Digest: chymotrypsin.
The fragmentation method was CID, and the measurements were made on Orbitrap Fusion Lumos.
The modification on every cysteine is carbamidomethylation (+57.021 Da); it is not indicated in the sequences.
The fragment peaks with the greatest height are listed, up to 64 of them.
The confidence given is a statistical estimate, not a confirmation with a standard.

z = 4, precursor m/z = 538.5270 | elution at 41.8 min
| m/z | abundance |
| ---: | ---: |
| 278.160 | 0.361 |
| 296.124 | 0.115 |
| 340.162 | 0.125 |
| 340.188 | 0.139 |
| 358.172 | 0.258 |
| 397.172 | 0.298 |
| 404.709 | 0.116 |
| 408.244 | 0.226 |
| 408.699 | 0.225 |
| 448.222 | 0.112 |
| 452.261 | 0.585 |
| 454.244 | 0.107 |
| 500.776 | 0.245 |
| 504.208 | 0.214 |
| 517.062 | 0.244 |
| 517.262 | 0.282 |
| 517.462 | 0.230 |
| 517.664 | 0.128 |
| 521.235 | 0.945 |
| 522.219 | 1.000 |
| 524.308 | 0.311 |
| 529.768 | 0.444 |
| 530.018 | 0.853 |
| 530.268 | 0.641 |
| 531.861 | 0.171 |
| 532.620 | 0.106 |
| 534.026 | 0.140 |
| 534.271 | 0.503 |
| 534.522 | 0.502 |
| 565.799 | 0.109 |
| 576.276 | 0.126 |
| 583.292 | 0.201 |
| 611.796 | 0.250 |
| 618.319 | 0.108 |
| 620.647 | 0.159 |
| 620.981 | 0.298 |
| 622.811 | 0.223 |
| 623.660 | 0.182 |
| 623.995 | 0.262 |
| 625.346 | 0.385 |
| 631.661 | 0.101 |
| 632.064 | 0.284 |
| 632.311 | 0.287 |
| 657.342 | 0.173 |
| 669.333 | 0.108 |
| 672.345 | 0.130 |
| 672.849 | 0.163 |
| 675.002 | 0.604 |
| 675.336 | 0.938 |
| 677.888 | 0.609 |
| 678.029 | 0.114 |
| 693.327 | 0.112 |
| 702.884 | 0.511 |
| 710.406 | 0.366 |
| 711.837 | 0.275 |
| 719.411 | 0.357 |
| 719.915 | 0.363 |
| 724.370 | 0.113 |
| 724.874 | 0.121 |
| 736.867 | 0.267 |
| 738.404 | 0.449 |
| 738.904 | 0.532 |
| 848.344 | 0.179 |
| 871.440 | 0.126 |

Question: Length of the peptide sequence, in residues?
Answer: The peptide is 17 residues long.

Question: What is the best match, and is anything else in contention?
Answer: KYHLHEVDEAYNKIKTY 99%

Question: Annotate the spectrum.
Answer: 524.308 is y4, 500.776 is y8(2+), 622.811 is y10(2+), 672.345 is y11(2+), 736.867 is y12(2+), 620.647 is y15(3+), 675.002 is y16(3+), 340.188 is b5(2+), 404.709 is b6(2+), 454.244 is b7(2+), 576.276 is b9(2+), 611.796 is b10(2+), 693.327 is b11(2+), 623.660 is b15(3+), 657.342 is b16(3+), 534.026 is precursor-18(4+), 534.271 is precursor-17(4+), 534.522 is precursor-17(4+)+i, 620.981 is y15(3+)+i, 623.995 is b15(3+)+i, 672.849 is y11(2+)+i, 675.336 is y16(3+)+i

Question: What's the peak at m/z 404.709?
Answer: The signal at m/z 404.709 is annotated b6(2+): the first 6 residues (KYHLHE), charge 2+.

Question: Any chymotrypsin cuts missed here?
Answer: Yes, 3: after Y2, L4 and Y11.